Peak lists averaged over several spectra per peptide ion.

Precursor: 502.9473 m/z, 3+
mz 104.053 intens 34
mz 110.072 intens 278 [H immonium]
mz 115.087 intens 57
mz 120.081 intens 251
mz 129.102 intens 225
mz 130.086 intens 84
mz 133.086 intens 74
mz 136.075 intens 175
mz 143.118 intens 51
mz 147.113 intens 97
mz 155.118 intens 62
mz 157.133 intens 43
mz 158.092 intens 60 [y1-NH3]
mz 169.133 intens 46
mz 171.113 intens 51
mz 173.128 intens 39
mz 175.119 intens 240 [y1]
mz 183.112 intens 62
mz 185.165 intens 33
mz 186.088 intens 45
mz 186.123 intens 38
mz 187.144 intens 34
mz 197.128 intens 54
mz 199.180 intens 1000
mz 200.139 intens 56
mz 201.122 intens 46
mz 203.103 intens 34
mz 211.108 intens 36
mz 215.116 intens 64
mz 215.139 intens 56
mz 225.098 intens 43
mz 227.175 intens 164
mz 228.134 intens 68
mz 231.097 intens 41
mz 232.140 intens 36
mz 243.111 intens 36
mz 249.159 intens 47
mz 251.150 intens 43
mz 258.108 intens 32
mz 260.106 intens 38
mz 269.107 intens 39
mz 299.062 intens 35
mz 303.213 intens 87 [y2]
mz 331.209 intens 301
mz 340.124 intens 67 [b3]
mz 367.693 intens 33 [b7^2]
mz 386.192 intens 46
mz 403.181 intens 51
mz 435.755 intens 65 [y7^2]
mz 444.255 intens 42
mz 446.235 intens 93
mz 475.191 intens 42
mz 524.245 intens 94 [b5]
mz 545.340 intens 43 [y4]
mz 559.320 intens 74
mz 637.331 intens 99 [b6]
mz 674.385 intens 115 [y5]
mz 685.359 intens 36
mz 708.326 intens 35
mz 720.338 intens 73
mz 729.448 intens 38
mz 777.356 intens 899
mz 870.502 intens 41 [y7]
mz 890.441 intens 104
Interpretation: SDHIALPVEIEKR (0.99)
Modifications: none | Calculated monoisotopic mass: 1505.8202 Da | Backbone bonds with an ion: 8 of 12 | Protein's organism: Escherichia coli

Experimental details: The material is from Escherichia coli. The technique used to fragment the peptides was HCD.